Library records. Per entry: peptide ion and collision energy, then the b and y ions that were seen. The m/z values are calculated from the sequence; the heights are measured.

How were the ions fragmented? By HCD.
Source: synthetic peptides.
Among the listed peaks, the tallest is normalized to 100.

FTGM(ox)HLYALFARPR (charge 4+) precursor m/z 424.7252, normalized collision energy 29
175.119 6 y1
249.123 7 b2
250.159 1 y4++
272.172 7 y2
323.693 5 y5++
380.235 6 y6++
415.240 71 y10+++
415.753 23 y7++
464.252 15 y11+++
483.259 33 y12+++
497.285 100 y8++
516.942 56 y13+++
553.827 93 y9++
590.239 6 b5
622.357 61 y10++
646.378 5 y5
695.874 5 y11++
724.385 2 y12++
830.500 2 y7
993.563 2 y8

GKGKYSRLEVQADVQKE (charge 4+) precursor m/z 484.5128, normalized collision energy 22
148.060 16 y1
186.124 4 b2
202.611 1 y3++
252.145 11 y4++
276.155 17 y2
309.658 7 y5++
340.526 2 b9+++
345.177 8 y6++
373.549 7 b10+++
404.214 41 y3
409.206 3 y7++
416.235 100 b11+++
439.914 25 b12+++
478.256 83 b13+++
503.282 45 y4
510.285 14 b9++
511.279 4 b14+++
559.819 61 b10++
583.976 5 y15+++
596.664 2 b16+++
618.309 56 y5
623.849 72 b11++
659.367 26 b12++
689.346 49 y6
716.881 56 b13++
766.415 6 b14++
817.405 1 y7
830.444 4 b15++

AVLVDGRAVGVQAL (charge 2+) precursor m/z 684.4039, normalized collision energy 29
132.102 34 y1
171.113 80 b2
203.139 39 y2
284.197 89 b3
331.198 30 y3
383.265 13 b4
391.730 1 b8++
430.266 2 y4
441.264 2 b9++
469.775 12 b10++
487.287 4 y5
498.292 18 b5
519.309 8 b11++
542.809 1 y11++
583.338 10 b12++
586.356 3 y6
599.351 1 y12++
618.857 13 b13++
711.415 16 b7
782.452 14 b8
813.494 3 y8
870.516 27 y9
881.520 65 b9
938.542 40 b10
985.543 71 y10
1037.610 100 b11
1084.611 49 y11
1165.669 37 b12
1197.695 29 y12
1236.706 6 b13

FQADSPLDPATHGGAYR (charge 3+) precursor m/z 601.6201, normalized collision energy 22
175.119 3 y1
276.134 50 b2
347.171 12 b3
462.198 4 b4
465.233 26 y9++
466.241 3 y4
522.747 3 y10++
523.262 4 y5
549.230 5 b5
579.289 5 y11++
627.815 28 y12++
660.321 3 y6
671.331 32 y13++
728.844 24 y14++
764.363 100 y15++
929.459 5 y9

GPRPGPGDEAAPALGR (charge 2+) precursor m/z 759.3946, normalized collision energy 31
155.081 15 b2
175.119 42 y1
232.140 11 y2
311.183 96 b3
345.224 6 y3
408.235 2 b4
416.262 2 y4
432.204 4 b9++
465.257 6 b5
467.723 7 b10++
503.241 12 b11++
513.314 33 y5
527.270 12 y11++
551.767 11 b12++
555.781 6 y12++
584.352 14 y6
587.286 12 b13++
604.307 67 y13++
619.331 3 b7
643.828 7 b14++
655.389 40 y7
672.339 3 b15++
682.357 27 y14++
730.884 9 y15++
734.358 96 b8
784.431 100 y8
863.401 22 b9
899.458 6 y9
934.438 9 b10
956.480 7 y10
1005.475 45 b11
1053.532 15 y11
1110.554 10 y12
1173.565 16 b13
1207.607 98 y13
1286.649 6 b14
1343.670 14 b15
1363.708 1 y14

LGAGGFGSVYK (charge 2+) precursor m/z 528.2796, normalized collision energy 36
147.113 16 y1
171.113 100 b2
242.150 9 b3
299.171 2 b4
310.176 45 y2
350.687 4 y6++
356.193 1 b5
379.198 2 y7++
409.245 15 y3
443.227 1 y9++
496.277 11 y4
503.261 1 b6
553.298 39 y5
700.366 17 y6
757.388 25 y7
814.409 61 y8
885.446 26 y9
942.468 72 y10

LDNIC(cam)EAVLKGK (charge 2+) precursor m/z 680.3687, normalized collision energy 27
147.113 5 y1
204.134 37 y2
229.118 15 b2
332.229 24 y3
343.161 53 b3
445.313 27 y4
452.750 5 y8++
456.245 14 b4
509.292 4 y9++
544.382 11 y5
566.313 58 y10++
607.316 1 b11++
615.419 18 y6
616.276 3 b5
623.827 28 y11++
744.461 20 y7
745.319 3 b6
816.356 4 b7
904.492 100 y8
915.424 12 b8
1017.576 18 y9
1028.508 7 b9
1131.619 11 y10
1213.625 4 b11
1246.646 6 y11

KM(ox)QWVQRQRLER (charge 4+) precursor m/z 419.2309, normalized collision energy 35
175.119 29 y1
276.138 1 b2
304.162 4 y2
329.193 7 y7+++
351.206 7 y5++
362.216 5 y8+++
417.246 5 y3
424.242 20 y9+++
466.929 100 y10+++
493.286 4 y7++
515.940 47 y11+++
542.820 5 y8++
635.860 11 y9++